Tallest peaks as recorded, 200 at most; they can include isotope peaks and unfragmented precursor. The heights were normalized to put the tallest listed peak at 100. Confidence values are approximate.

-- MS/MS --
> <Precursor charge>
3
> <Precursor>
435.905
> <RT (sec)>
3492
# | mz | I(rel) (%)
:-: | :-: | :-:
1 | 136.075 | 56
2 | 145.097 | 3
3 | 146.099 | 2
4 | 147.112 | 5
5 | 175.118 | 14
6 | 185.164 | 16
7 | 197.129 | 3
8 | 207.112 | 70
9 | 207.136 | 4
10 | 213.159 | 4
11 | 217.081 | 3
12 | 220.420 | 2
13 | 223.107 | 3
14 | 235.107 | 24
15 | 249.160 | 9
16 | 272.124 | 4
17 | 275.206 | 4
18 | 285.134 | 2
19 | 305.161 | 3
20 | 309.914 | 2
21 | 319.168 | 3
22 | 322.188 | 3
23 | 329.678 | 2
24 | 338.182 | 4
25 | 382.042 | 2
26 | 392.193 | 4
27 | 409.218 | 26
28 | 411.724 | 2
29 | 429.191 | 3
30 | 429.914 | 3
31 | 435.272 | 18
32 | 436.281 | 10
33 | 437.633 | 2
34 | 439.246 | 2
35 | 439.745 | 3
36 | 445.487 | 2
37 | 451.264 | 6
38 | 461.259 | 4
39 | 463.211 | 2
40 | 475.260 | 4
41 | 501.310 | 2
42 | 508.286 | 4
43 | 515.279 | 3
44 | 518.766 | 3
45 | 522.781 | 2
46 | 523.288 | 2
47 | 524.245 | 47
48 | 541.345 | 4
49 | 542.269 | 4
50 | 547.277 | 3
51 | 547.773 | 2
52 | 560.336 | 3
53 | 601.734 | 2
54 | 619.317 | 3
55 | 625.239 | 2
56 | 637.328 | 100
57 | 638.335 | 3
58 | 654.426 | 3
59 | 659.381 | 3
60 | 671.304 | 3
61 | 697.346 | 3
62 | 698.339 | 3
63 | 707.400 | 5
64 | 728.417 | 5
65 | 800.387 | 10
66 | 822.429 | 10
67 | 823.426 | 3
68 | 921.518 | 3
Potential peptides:
#1 LVGDVDFEGVKK [90%]
PTMs: none | Molecular formula: C59H96N14O19 | Calculated mass: 1304.6976 Da | Bonds covered: 8 of 11 | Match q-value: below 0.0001 | Residues whose order the peaks leave open: L1-V2, E8-V10
Fragment annotation: y1 147.112 | y2 275.206 | y5 560.336 | y6 707.400 | y7 822.429 | y7^2 411.724 | y8^2 461.259 | y9^2 518.766 | y10^2 547.277 | b2 213.159 | a2 185.164 | y10^2 13C 547.773 | y7 13C 823.426

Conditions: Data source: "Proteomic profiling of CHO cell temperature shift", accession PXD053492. Source organism: Cricetulus griseus. Protein digestion was performed with trypsin. The mass spectrometer used was Orbitrap Eclipse, with HCD as the fragmentation method.